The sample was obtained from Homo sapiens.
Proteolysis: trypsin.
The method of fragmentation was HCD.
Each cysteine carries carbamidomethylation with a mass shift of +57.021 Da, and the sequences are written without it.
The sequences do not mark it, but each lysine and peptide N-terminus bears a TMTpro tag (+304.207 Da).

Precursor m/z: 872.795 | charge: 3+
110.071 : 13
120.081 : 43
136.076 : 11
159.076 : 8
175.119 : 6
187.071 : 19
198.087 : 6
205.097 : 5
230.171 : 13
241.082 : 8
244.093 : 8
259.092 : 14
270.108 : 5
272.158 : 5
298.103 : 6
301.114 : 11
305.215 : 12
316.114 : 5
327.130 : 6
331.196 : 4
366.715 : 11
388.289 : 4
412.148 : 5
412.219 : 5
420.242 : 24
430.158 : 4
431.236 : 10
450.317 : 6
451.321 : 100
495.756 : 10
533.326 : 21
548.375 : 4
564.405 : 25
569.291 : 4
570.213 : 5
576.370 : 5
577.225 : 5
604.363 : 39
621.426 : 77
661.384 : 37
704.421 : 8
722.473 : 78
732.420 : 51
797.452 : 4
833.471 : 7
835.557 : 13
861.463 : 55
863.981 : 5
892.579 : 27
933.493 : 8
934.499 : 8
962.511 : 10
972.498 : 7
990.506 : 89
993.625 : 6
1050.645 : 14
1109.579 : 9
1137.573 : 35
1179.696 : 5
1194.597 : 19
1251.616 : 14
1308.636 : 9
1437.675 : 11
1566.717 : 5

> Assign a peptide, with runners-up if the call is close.
DLAGAEEFGGGEEGTGLTGIK
Assignment confidence: 0.99

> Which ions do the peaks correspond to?
mz,ion
451.32,y1
564.41,y2
621.43,y3
722.47,y4
835.56,y5
892.58,y6
993.63,y7
1050.65,y8
1179.70,y9
420.24,b1
533.33,b2
604.36,b3
661.38,b4
732.42,b5
861.46,b6
990.51,b7
1137.57,b8
1194.60,b9
1251.62,b10
1308.64,b11
1437.68,b12
1566.72,b13
972.50,b7-18
576.37,a3
704.42,a5
833.47,a6
962.51,a7
1109.58,a8
159.08,int GT
187.07,int GE
205.10,int FG
241.08,int EE-18
244.09,int GGE
259.09,int EE
272.16,int TGL
298.10,int GEE-18
301.11,int GGGE
316.11,int GEE
120.08,immonium F
305.22,intact tag